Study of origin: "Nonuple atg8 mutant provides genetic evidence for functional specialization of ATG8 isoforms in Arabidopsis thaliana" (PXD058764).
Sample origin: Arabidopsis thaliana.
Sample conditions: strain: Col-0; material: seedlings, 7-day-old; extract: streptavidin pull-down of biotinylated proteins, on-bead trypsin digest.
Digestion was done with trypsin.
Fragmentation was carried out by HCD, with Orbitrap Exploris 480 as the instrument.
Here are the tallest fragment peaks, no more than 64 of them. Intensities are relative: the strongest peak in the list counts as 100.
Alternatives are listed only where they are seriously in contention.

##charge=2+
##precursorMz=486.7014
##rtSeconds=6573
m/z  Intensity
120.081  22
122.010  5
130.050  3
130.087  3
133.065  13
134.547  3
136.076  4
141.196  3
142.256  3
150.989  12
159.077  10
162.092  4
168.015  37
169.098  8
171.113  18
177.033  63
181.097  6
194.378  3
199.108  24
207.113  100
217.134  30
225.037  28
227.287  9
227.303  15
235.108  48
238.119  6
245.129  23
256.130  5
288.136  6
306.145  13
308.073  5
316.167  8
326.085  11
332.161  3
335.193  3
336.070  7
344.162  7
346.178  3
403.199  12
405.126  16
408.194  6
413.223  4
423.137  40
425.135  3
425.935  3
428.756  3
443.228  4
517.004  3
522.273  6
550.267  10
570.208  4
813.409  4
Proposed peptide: SFAPFPTGC(mmts)
Chance of being right: 99%
Modifications: methylthio (MMTS) blocking on C9; Calculated monoisotopic mass: 971.3881 Da; Peptide ends: one end was not made by the enzyme; Residues the ladder does not order: S1-F2
Fragment annotation: 120.08 = immonium F; 159.08 = int TG; 168.02 = y1; 169.10 = int AP; 171.11 = int PT-CO; 181.10 = int PT-H2O; 199.11 = int PT; 207.11 = a2; 217.13 = int PF-CO; 225.04 = y2; 235.11 = b2; 238.12 = int PTG-H2O; 245.13 = int PF; 256.13 = int PTG; 288.14 = b3-H2O; 306.15 = b3; 308.07 = y3-H2O; 316.17 = int FAP; 326.09 = y3; 346.18 = int FPT; 403.20 = b4; 405.13 = y4-H2O; 423.14 = y4; 443.23 = int PFPT; 522.27 = a5; 550.27 = b5; 570.21 = y5